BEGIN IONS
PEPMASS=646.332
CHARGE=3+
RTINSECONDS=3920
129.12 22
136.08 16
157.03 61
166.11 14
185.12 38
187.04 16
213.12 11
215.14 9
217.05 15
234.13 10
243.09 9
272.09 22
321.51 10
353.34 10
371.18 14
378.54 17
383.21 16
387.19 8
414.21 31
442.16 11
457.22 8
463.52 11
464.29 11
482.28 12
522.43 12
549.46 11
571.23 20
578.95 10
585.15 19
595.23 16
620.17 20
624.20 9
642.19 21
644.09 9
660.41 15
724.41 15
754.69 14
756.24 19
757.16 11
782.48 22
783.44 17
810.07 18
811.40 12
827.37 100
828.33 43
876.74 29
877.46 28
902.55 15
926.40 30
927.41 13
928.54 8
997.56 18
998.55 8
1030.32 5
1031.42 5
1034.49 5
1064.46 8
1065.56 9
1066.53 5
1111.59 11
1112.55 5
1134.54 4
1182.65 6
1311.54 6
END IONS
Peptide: ALPSADAEANAVCEIVHVK
Certainty: very strong
PTMs: none
Monoisotopic mass: 1935.9724 Da
From protein: Rho guanine nucleotide exchange factor TIAM1 (Tiam1, Q60610)
Position in protein: 1344-1362
Measured neutral mass: 1935.974 Da
Fragment annotation: [(129.12, "y1-18"), (157.03, "a2"), (185.12, "b2"), (383.21, "y3"), (482.28, "y4"), (585.15, "y17^3+"), (595.23, "y5"), (724.41, "y6"), (827.37, "y7"), (876.74, "y17^2+"), (926.40, "y8"), (927.41, "y8 isotope"), (997.56, "y9"), (998.55, "y9 isotope"), (1111.59, "y10"), (1112.55, "y10 isotope"), (1182.65, "y11"), (1311.54, "y12")]

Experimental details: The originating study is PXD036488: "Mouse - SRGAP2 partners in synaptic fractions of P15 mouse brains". Biological source: Mus musculus. Recorded for this sample: strain: Swiss; material: brain synaptic membrane fraction; time: postnatal day 15; extract: co-immunoprecipitation, on-bead tryptic digest. The sample was digested using trypsin. Fragmentation was carried out by HCD, with Orbitrap Fusion as the instrument. MS2 resolution: low (0.5 m/z tolerance).